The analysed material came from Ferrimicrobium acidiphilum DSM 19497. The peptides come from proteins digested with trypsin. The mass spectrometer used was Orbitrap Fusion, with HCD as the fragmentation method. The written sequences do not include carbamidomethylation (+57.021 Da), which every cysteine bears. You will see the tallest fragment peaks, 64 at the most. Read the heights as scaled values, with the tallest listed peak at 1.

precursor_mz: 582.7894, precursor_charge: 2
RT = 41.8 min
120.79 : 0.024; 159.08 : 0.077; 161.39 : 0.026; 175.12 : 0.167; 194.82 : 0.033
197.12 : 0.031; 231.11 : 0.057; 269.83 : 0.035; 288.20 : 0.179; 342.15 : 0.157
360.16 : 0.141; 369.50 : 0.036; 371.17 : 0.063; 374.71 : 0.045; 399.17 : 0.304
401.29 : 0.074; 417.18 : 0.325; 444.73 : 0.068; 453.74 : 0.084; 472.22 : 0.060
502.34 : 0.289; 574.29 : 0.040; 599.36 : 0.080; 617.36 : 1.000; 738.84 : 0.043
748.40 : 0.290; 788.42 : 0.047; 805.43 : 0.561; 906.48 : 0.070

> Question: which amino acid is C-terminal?
The residue is arginine (R).

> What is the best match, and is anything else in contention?
1. [-17.0265]-QFTGMDTLIR | 99%

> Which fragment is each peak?
159.08 -> int TG; 175.12 -> y1; 231.11 -> a2; 288.20 -> y2; 342.15 -> b3-H2O; 360.16 -> b3; 374.71 -> y6²⁺; 399.17 -> b4-H2O; 401.29 -> y3; 417.18 -> b4; 444.73 -> y8-H2O²⁺; 453.74 -> y8²⁺; 502.34 -> y4; 599.36 -> y5-H2O; 617.36 -> y5; 748.40 -> y6; 805.43 -> y7; 906.48 -> y8

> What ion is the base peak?
The peak at m/z 617.36 belongs to y5, i.e. the last 5 residues (DTLIR), charge 1+.

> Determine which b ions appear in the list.
b3 and b4.